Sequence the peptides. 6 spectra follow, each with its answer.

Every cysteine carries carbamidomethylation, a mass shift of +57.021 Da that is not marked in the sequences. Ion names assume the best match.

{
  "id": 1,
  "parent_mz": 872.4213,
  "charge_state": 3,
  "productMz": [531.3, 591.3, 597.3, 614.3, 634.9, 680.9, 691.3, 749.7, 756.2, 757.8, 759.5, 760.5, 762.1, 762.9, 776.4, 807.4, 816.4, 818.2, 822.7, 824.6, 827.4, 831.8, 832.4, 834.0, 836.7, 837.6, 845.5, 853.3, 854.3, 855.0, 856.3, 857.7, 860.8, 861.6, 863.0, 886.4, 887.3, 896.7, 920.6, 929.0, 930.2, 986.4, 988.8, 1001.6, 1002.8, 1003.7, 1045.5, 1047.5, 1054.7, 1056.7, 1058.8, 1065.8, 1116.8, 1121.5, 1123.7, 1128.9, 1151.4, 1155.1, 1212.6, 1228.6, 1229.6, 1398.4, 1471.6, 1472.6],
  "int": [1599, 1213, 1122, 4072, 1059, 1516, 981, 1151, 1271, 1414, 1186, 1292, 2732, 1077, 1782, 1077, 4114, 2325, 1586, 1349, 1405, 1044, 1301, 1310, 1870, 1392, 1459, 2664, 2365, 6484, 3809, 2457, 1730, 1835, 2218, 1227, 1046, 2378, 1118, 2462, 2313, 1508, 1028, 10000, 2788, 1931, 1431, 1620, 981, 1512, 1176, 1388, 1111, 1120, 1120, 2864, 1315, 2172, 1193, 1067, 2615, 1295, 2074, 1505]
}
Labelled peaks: y5 (531.3); y7 (759.5); y8 (816.4); y10 (1045.5); y11 (1116.8); y18++ (896.7); y20++ (1001.6); y21++ (1065.8); b6 (614.3); b8 (824.6); b12 (1212.6); b19++ (929.0); b6-NH3 (597.3)
Ranking: {"VDTGLQPIDGTDGETATQGLDGLADR": 0.90}

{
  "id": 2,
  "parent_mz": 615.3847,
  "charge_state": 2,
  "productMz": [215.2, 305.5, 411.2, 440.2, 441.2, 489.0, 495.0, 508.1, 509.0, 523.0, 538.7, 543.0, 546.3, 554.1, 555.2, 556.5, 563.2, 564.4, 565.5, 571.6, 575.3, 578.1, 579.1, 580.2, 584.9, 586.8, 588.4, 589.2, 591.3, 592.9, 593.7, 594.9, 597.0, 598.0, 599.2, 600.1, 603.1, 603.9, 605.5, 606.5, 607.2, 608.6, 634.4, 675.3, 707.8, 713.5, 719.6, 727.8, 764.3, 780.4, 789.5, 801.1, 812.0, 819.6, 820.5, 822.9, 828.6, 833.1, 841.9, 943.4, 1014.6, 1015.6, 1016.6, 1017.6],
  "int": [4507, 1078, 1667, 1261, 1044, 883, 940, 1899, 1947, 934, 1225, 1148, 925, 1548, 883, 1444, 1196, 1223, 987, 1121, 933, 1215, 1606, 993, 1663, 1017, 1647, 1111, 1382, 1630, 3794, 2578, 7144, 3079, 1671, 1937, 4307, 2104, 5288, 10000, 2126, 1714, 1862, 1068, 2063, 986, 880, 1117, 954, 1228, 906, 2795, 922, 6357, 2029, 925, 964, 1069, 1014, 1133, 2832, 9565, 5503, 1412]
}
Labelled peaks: y2 (215.2); y4 (411.2); y8 (789.5); b8 (819.6); b10 (1015.6); b6-H2O (591.3); parent-H2O++ (606.5); b8 isotope (820.5); b10 isotope (1016.6)
Ranking: {"KALQPAPIPVPV": 0.99}

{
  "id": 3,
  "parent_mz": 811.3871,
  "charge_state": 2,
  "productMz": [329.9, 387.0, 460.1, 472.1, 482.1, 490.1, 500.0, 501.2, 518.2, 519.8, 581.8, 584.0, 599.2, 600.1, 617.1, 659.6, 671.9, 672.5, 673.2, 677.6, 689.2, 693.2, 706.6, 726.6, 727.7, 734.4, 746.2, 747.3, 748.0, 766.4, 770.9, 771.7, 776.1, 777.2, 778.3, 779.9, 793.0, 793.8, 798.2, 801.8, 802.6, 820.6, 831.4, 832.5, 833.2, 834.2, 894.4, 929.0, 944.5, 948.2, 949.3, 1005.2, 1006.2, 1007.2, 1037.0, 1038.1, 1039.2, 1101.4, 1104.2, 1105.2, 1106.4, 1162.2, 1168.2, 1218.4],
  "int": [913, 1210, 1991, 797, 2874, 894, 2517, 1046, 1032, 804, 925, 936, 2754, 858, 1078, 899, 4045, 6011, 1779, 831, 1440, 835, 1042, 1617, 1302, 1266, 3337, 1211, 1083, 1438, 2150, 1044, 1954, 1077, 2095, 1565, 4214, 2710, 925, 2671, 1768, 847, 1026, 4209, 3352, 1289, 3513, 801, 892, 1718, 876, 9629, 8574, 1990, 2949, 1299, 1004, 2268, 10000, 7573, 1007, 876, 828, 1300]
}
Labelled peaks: y4 (460.1); y6 (689.2); y7 (776.1); y8 (833.2); y9 (948.2); y10 (1005.2); y11 (1104.2); y13++ (659.6); b5 (518.2); b6 (617.1); b12 (1162.2); b4-H2O (387.0); b5-H2O (500.0); b6-H2O (599.2); a5 (490.1); b5-H2O isotope (501.2); b6-H2O isotope (600.1); y7 isotope (777.2); y8 isotope (834.2); y9 isotope (949.3); y11 isotope (1105.2)
Ranking: {"ESSTIVGDGSTQDAVR": 0.99}

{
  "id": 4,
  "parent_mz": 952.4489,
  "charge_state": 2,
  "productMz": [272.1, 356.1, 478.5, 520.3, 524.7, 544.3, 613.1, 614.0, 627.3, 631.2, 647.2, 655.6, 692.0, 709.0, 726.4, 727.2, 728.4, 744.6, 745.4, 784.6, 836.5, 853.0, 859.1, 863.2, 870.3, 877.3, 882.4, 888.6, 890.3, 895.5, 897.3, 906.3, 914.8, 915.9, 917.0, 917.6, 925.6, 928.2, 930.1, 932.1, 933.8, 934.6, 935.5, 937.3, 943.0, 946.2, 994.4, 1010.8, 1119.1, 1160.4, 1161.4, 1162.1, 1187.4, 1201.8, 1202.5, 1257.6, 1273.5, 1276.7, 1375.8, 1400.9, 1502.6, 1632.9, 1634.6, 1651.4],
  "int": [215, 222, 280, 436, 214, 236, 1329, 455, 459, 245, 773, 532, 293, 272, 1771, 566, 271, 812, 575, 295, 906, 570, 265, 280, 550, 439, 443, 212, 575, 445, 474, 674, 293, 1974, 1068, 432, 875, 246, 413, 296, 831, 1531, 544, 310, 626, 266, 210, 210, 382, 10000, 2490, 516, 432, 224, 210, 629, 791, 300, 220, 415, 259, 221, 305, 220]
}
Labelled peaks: y2 (272.1); y6 (647.2); y8 (877.3); y11 (1160.4); y12 (1273.5); b6 (631.2); b7 (744.6); b12 (1257.6); b6-H2O (613.1); b7-H2O (726.4); a9 (870.3); b6-H2O isotope (614.0); b7-H2O isotope (727.2); y11 isotope (1161.4)
Ranking: {"TVSDDLLPGETESSSNPR": 0.90}

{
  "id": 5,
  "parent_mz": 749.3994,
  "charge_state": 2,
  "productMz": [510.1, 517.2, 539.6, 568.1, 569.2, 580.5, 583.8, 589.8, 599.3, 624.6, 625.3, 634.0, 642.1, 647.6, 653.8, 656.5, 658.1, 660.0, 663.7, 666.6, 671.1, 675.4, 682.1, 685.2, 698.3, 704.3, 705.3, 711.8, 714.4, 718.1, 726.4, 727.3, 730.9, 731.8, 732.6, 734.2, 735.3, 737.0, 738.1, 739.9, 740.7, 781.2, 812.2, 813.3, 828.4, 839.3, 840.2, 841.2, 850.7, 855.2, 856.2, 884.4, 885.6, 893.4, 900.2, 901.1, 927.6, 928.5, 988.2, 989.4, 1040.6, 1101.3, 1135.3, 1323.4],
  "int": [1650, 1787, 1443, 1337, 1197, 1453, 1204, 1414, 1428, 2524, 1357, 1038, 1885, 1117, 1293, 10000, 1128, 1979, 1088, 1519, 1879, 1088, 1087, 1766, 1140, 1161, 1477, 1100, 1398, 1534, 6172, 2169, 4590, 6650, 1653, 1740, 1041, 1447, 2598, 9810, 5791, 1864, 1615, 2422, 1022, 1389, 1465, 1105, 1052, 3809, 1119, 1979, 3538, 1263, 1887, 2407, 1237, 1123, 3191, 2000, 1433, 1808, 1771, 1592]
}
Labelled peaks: y6 (658.1); y8 (901.1); y9 (988.2); y10 (1101.3); y12++ (656.5); b5 (510.1); b8 (840.2); b13 (1323.4); y9 isotope (989.4)
Ranking: {"ADPLLSNEGEALLR": 0.98}

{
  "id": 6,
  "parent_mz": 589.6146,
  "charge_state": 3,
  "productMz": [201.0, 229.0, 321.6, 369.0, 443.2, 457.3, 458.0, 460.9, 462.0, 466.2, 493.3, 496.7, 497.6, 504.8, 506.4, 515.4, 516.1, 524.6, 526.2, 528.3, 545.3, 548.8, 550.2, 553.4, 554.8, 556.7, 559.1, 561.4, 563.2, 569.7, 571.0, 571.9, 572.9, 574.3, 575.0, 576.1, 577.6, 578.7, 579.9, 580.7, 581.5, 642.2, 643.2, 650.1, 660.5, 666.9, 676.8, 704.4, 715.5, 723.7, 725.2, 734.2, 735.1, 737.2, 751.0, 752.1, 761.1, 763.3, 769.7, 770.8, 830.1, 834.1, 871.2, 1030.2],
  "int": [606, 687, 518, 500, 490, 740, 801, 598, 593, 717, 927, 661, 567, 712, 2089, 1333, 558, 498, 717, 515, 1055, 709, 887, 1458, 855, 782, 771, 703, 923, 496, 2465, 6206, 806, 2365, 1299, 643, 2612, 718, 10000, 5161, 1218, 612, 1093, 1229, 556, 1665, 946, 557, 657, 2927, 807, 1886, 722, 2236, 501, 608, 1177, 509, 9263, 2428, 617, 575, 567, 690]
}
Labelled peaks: y5 (563.2); y6 (650.1); y7 (737.2); y13++ (676.8); y14++ (734.2); y15++ (769.7); b2 (229.0); b9++ (466.2); b10 (1030.2); b11++ (559.1); y14-H2O++ (725.2); b11-H2O++ (550.2); a2 (201.0)
Ranking: {"DLADDDKASVSSSEVTK": 0.99}

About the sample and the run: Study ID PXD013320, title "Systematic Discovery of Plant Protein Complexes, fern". In terms of species, the sample is from Ceratopteris richardii. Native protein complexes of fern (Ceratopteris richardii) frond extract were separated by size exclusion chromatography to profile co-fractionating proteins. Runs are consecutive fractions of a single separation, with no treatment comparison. The digest was prepared with trypsin. The data come from Orbitrap Fusion. Fragment masses are of low resolution, good to about 0.5 m/z.